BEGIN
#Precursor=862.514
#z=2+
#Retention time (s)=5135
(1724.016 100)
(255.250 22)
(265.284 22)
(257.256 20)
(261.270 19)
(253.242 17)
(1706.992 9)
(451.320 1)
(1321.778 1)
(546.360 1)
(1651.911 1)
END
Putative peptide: [+304.2071]-LQAENTALQK[+304.2071] 0.60
Marked peaks: {"y1": 451.320, "b2": 546.360, "precursor": 1724.016}

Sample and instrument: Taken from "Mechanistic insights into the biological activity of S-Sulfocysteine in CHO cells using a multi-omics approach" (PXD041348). Species of origin: Cricetulus griseus. The sample: run type: fraction series; strain: CHO-K1 GS; material: cells; extract: tryptic peptides, high pH reversed-phase fraction; fraction: fraction 3. The protein sample was treated with trypsin for digestion. Which instrument? timsTOF Pro.